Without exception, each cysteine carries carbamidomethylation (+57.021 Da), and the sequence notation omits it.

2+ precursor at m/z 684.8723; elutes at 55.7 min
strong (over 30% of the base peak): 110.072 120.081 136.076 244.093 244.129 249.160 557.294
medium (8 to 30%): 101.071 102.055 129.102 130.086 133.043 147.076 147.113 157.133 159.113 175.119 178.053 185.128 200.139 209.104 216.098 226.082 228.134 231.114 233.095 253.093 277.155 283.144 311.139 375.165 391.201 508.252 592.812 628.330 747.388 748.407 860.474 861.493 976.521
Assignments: 110.072 imm. H, 120.081 imm. F, 157.133 a2, 175.119 y1, 185.128 b2, 508.252 b5, 557.294 y9++, 592.812 y10++, 628.330 y11++, 748.407 y6, 861.493 y7, 976.521 y8
Assignment: IAAHDINVFVNR
Match confidence: firm
Chemical formula: C61H97N19O17
Calculated monoisotopic mass: 1367.7310 Da
Error: -0.7 ppm
Bonds covered: 7 of 11
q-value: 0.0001

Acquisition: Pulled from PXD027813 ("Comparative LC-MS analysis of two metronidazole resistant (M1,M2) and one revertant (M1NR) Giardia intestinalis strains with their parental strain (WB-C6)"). The sample comes from Giardia lamblia ATCC 50803. Recorded for this sample: material: trophozoite cells; medium: TYI-S-33; strain: WB-C6; genotype: parental, metronidazole sensitive. Peptides were generated by digestion with trypsin. MS instrument: Q Exactive Plus | fragmentation: HCD.